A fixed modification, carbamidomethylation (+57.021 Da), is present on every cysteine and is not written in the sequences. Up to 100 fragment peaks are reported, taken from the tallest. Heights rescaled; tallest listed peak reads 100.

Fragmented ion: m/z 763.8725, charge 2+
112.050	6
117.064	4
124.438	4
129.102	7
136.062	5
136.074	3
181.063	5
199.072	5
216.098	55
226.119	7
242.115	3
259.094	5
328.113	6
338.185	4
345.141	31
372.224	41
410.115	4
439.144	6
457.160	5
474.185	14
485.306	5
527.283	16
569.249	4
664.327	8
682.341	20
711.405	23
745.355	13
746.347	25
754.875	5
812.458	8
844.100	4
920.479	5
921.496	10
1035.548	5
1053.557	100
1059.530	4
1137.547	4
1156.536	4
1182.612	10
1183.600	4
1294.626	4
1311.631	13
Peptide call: SQEEPGSTPEIPQK
Estimated confidence: 99%
Modified residues: none; Theoretical neutral mass: 1525.7260 Da; Precursor mass error: +2.9 ppm; Cleavages seen: 7 of 13; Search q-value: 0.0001; Source protein: Rho GTPase-activating protein 31 (Arhgap31, A6X8Z5); Protein positions: 1217-1230; Species: Mus musculus; Measured neutral mass: 1525.730 Da; Residues the ladder does not order: S1-Q2, P5-S7, P9-E10, P12-K14
Annotation: 129.102 is y1-H2O, 199.072 is b2-NH3, 216.098 is b2, 226.119 is internal PQ, 242.115 is internal PGS, 259.094 is internal EE, 328.113 is b3-NH3, 345.141 is b3, 372.224 is y3, 457.160 is b4-NH3, 474.185 is b4, 485.306 is y4, 527.283 is y10^2, 711.405 is y6, 754.875 is prec-H2O^2, 812.458 is y7, 1035.548 is y10-H2O, 1053.557 is y10, 1182.612 is y11, 1294.626 is y12-NH3, 1311.631 is y12

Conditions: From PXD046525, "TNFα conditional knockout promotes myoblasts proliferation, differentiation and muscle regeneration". Derived from Mus musculus. Conditions of this sample: material: primary myoblasts; genotype: floxed control (Tnf flox); time: 2 days differentiation; extract: cytoplasmic protein fraction. For digestion, trypsin was used. Acquisition: HCD on Orbitrap Exploris 480.